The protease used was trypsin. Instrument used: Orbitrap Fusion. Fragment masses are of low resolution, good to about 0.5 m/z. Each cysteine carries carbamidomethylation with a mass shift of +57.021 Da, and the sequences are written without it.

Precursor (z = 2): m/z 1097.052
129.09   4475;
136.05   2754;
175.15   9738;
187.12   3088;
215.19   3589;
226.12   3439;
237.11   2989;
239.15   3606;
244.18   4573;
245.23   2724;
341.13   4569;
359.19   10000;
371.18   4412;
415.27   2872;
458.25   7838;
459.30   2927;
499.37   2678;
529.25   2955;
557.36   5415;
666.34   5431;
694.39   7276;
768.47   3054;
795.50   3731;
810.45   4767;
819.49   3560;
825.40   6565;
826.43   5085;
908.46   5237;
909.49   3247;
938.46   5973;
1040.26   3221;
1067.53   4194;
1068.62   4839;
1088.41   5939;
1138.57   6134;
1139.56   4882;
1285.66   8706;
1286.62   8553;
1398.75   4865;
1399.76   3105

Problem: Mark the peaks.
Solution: [(175.15, "y1 +R"), (768.47, "y6"), (825.40, "y7 +G"), (938.46, "y8 +I"), (1067.53, "y9 +E"), (1138.57, "y10 +A"), (1285.66, "y11 +F"), (1398.75, "y12 +L"), (244.18, "b2 +DK"), (359.19, "b3 +D"), (458.25, "b4 +V"), (557.36, "b5 +V"), (694.39, "b6 +H"), (795.50, "b7 +T"), (908.46, "b8 +L"), (226.12, "b2-H2O"), (341.13, "b3-H2O"), (529.25, "a5"), (666.34, "a6"), (1088.41, "precursor-H2O²⁺"), (136.05, "imm Y"), (459.30, "b4+i"), (909.49, "b8+i"), (1139.56, "y10+i"), (1286.62, "y11+i"), (1399.76, "y12+i")]

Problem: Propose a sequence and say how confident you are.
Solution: DKDVVHTLFAEIGPFYADR - 0.99

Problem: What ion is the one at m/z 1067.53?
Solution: The peak at m/z 1067.53 is assigned to y9, which represents the last 9 residues (EIGPFYADR), charge 1+.

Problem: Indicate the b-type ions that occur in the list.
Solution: b2, b3, b4, b5, b6, b7 and b8.

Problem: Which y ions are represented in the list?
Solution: y1, y6, y7, y8, y9, y10, y11 and y12.

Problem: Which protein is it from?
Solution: Large ribosomal subunit protein bL17 (rplQ, A0QSL9), residues 72 to 90.